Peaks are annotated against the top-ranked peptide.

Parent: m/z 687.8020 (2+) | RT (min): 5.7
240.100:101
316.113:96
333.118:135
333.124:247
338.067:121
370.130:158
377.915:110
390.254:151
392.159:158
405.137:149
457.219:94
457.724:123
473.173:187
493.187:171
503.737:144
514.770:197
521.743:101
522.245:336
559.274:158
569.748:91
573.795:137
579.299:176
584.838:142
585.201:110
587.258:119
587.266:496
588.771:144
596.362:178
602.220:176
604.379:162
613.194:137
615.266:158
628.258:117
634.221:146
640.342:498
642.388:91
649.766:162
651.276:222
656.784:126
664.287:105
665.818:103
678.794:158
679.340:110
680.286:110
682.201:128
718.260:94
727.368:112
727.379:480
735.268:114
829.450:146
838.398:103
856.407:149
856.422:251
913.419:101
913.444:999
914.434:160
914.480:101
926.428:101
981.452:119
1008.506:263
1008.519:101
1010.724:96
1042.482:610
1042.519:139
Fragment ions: 640.34 y5 | 727.37 y6 +S | 856.42 y7 +E | 913.44 y8 +G | 457.22 y8^2+ | 1042.48 y9 +E | 521.74 y9^2+ | 587.27 y10^2+ +M | 333.12 b3 +SNM | 735.27 b7 | 838.40 y7-18 | 678.79 prec-18^2+ | 316.11 int EGE
Candidate peptides:
#1 SNMEGESSYSKR 99%
Elemental formula: C54H87N17O23S
Calculated mass: 1373.5881 Da
Matched intensity: 34%
From protein: Seminal vesicle secretory protein 4 (Svs4, P18419)
Position in protein: 91-102
Organism: Mus musculus

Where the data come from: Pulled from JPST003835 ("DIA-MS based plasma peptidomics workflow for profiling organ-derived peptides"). Sample origin: Mus musculus. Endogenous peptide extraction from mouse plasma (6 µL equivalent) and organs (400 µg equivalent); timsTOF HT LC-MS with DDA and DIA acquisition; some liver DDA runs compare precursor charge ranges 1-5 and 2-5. Experimental condition: material: muscle; extract: endogenous peptide extract. Digestion protocol: none (no protease). The instrument was timsTOF HT.